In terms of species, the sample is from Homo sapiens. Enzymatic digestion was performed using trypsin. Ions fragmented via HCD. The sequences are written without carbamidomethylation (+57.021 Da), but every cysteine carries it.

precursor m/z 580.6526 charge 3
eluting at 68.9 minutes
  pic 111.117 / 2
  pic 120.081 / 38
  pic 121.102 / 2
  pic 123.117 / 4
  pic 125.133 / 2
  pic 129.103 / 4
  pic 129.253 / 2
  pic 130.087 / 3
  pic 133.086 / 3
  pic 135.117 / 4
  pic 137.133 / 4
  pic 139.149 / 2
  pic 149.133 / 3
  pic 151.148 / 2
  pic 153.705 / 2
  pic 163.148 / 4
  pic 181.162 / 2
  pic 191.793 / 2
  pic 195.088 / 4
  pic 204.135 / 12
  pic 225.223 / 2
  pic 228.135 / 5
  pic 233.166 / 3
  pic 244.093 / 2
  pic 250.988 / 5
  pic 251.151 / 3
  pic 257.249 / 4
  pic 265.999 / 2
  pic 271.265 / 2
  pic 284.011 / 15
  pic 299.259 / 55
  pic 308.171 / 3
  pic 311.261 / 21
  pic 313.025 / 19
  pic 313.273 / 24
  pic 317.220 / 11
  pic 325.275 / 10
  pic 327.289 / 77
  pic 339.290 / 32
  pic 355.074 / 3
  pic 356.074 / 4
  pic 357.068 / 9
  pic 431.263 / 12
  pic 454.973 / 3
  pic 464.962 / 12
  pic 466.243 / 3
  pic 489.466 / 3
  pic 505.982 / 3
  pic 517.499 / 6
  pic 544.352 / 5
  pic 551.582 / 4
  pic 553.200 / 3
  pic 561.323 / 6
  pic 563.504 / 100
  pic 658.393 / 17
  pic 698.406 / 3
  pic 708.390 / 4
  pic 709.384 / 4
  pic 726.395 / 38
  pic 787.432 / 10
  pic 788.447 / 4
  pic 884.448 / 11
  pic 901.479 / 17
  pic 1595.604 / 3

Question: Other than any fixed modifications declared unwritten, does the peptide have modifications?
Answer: No modifications to list.

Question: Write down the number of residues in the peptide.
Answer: Residues: 16.

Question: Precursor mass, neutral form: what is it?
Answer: Applying (m/z − 1.00728) × 3 yields 1738.936 Da.

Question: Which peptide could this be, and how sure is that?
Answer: GHLASLFLNENINLGK
Probability: 99%

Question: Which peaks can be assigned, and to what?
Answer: 120.081 immonium F | 129.103 y1-H2O | 130.087 y1-NH3 | 195.088 b2 | 204.135 y2 | 308.171 b3 | 317.220 y3 | 431.263 y4 | 466.243 b5 | 544.352 y5 | 561.323 b6-H2O | 658.393 y6 | 698.406 a7 | 708.390 b7-H2O | 726.395 b7 | 787.432 y7 | 884.448 y8-NH3 | 901.479 y8